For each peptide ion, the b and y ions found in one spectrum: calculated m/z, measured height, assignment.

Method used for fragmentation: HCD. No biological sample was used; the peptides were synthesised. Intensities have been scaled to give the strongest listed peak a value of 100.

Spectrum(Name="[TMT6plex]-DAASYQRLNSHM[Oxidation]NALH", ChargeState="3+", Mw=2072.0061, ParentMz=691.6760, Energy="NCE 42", x=[156.077,269.161,340.198,345.197,416.234,454.241,487.271,511.267,567.809,574.303,624.830,668.346,736.876,737.367,865.425,867.415], int=[100,8,2,15,8,1,10,7,2,12,13,28,17,15,4,2], annotation=["y(1)","y(2)","y(3)","b(1)","b(2)","y(4)","b(3)","b(7)(2+)","b(8)(2+)","b(4)","b(9)(2+)","b(10)(2+)","b(11)(2+)","b(5)","b(6)","b(13)(2+)"])

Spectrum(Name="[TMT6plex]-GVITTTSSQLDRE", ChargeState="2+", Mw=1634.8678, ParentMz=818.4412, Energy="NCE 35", x=[148.060,287.192,304.162,386.260,419.188,499.344,532.273,600.392,660.331,701.440,744.915,747.363,802.487,834.395,889.519,935.443,976.551,1036.491,1104.610,1137.538,1217.694,1250.622,1332.721,1349.691], int=[3,37,100,75,6,50,4,25,4,18,27,6,17,11,10,10,9,14,10,29,5,23,17,8], annotation=["y(1)","b(1)","y(2)","b(2)","y(3)","b(3)","y(4)","b(4)","y(5)","b(5)","b(12)(2+)","y(6)","b(6)","y(7)","b(7)","y(8)","b(8)","y(9)","b(9)","y(10)","b(10)","y(11)","b(11)","y(12)"])

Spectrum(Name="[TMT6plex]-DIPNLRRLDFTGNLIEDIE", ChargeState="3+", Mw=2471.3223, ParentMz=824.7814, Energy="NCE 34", x=[148.060,261.145,345.197,458.281,547.835,661.891,669.377,782.461,871.481,928.023,984.565,1049.086,1064.573,1106.600], int=[23,18,36,14,5,100,5,9,36,23,9,14,18,59], annotation=["y(1)","y(2)","b(1)","b(2)","b(7)(2+)","b(9)(2+)","b(4)","b(5)","b(13)(2+)","b(14)(2+)","b(15)(2+)","b(16)(2+)","y(18)(2+)","b(17)(2+)"])

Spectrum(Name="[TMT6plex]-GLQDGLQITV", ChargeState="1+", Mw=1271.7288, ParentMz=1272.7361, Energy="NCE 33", x=[287.192,400.276,528.334,643.361,700.383,813.467,941.525,1054.609,1155.657], int=[9,21,25,96,31,51,100,39,15], annotation=["b(1)","b(2)","b(3)","b(4)","b(5)","b(6)","b(7)","b(8)","b(9)"])

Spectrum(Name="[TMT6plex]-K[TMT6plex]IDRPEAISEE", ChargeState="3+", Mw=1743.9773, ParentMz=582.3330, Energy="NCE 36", x=[148.060,277.103,294.218,350.760,364.135,408.273,486.324,587.428,599.371,634.890,691.432,734.948,774.352,799.469,815.539,930.453,1045.480,1158.564,1197.736,1268.773], int=[100,10,14,8,16,73,30,3,75,100,68,71,3,44,13,17,5,5,3,2], annotation=["y(1)","y(2)","b(1)(2+)","b(2)(2+)","y(3)","b(3)(2+)","b(4)(2+)","b(1)","b(6)(2+)","b(7)(2+)","b(8)(2+)","b(9)(2+)","y(7)","b(10)(2+)","b(3)","y(8)","y(9)","y(10)","b(6)","b(7)"])

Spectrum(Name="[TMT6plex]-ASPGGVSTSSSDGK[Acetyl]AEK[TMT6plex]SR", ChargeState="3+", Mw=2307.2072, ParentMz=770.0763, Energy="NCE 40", x=[175.119,262.151,301.207,310.208,388.239,410.248,523.811,542.314,581.325,599.335,619.409,624.841,668.357,698.403,711.873,762.397,785.435,805.913,819.489,912.468,960.995,1004.511,1046.616,1067.555,1161.643,1248.675,1262.606,1319.628,1335.707,1422.739], int=[16,4,47,10,52,5,100,10,7,43,8,6,10,24,8,8,14,8,16,9,22,11,26,7,6,4,16,3,8,9], annotation=["y(1)","y(2)","b(1)","y(3)(2+)","b(2)","y(5)(2+)","y(7)(2+)","b(4)","y(8)(2+)","b(5)","y(3)","y(9)(2+)","y(10)(2+)","b(6)","y(11)(2+)","y(12)(2+)","b(7)","y(13)(2+)","y(5)","y(16)(2+)","y(17)(2+)","y(18)(2+)","y(7)","b(18)(2+)","y(8)","y(9)","b(12)","b(13)","y(10)","y(11)"])

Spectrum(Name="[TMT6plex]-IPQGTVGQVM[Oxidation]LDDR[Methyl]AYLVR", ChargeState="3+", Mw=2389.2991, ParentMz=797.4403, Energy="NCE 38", x=[175.119,274.187,343.254,387.271,396.248,440.307,453.761,511.275,550.335,567.817,568.366,621.372,625.387,726.435,783.409,791.489,825.503,882.525,906.516,911.978,976.007,1002.525,1010.583,1024.533,1059.067,1484.798], int=[39,3,100,4,27,1,41,2,4,3,4,7,4,10,2,7,5,4,7,2,1,1,6,11,1,2], annotation=["y(1)","y(2)","b(1)","y(3)","y(6)(2+)","b(2)","y(7)(2+)","y(8)(2+)","y(4)","y(9)(2+)","b(3)","y(5)","b(4)","b(5)","y(13)(2+)","y(6)","b(6)","b(7)","y(7)","y(16)(2+)","y(17)(2+)","b(16)(2+)","b(8)","y(18)(2+)","b(17)(2+)","b(12)"])

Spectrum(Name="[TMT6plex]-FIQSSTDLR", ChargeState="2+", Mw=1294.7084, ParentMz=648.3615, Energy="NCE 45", x=[175.119,288.203,403.230,490.323,618.381,678.342,705.413,792.445,1008.520,1121.604], int=[52,100,1,16,10,2,6,2,4,1], annotation=["y(1)","y(2)","y(3)","b(2)","b(3)","y(6)","b(4)","b(5)","b(7)","b(8)"])